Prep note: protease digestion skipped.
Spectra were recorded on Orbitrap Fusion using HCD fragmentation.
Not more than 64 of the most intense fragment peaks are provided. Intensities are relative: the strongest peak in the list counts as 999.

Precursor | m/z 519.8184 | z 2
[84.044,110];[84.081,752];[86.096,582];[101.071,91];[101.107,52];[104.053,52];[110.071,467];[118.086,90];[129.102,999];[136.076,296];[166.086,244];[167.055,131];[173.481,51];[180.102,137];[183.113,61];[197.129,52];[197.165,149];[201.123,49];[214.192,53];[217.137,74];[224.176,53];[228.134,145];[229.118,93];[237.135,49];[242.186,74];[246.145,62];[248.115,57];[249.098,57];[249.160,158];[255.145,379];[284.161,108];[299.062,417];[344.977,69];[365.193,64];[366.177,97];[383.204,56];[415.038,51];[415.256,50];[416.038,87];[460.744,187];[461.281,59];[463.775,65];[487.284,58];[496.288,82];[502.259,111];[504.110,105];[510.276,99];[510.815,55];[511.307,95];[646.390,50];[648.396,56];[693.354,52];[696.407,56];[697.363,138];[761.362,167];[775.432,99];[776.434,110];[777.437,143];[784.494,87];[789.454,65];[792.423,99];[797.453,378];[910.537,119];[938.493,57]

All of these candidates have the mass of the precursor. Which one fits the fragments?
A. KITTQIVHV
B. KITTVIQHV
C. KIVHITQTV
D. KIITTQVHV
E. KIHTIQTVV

B; KITTVIQHV.

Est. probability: 0.99
Fragment ions:
- 84.044: immonium Q-NH3
- 84.081: immonium K-NH3
- 86.096: immonium L/I
- 101.071: immonium Q
- 101.107: a1+
- 110.071: immonium H
- 118.086: y1+
- 214.192: a2+
- 224.176: b2-H2O+
- 237.135: y2-H2O+
- 242.186: b2+
- 255.145: y2+
- 365.193: y3-H2O+
- 366.177: y3-NH3+
- 383.204: y3+
- 415.256: internal ITTV
- 461.281: b8++
- 496.288: y4+
- 510.815: precursor-H2O++
- 511.307: precursor-NH3++
- 696.407: y6+
- 784.494: b7+
- 797.453: y7+
- 910.537: y8+